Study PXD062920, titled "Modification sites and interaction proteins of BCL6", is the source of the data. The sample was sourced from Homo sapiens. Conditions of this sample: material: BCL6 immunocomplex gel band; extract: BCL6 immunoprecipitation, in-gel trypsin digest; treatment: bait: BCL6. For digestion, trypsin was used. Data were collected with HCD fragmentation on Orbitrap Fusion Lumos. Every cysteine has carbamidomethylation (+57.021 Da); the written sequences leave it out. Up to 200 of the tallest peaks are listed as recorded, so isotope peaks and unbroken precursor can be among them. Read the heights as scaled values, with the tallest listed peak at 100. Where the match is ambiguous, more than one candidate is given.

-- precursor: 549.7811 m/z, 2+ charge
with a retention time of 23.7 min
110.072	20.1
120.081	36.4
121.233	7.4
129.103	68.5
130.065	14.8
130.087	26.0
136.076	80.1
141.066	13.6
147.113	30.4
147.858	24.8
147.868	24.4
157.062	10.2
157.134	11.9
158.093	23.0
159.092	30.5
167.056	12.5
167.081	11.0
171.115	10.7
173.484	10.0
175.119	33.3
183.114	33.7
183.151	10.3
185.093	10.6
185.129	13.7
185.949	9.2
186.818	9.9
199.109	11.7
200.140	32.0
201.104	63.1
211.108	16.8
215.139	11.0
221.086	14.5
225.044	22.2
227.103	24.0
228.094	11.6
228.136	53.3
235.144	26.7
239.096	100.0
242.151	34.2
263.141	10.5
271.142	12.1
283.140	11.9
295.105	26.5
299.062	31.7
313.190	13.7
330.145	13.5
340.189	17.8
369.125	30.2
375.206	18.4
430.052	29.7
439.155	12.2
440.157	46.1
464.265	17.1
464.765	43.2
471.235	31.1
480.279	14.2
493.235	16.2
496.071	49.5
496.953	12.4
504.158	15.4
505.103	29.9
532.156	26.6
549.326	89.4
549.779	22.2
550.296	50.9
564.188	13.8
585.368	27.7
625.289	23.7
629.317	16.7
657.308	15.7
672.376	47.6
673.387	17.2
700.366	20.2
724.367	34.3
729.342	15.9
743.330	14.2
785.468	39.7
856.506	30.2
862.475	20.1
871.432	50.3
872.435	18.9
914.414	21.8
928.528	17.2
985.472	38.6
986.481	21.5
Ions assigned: 147.113 y1 +K; 625.289 y5; 871.432 y7 +FV; 985.472 y8 +N; 493.235 y8²⁺; 228.136 b2 +IN; 375.206 b3 +F; 724.367 b6 +VID[Cation:Na]; 129.103 y1-H2O; 130.087 y1-NH3; 211.108 b2-NH3; 200.140 a2; 549.779 prec²⁺; 120.081 imm(F); 872.435 y7 13C; 986.481 y8 13C
Putative peptide: INFVIDNNK + a sodium ion in place of a proton (+21.982 Da) (site open)
Conf.: probable, 90%
From protein: Cold shock domain-containing protein E1 (CSDE1, O75534); Location: 158-166; Species: Homo sapiens; Measured neutral mass: 1097.548 Da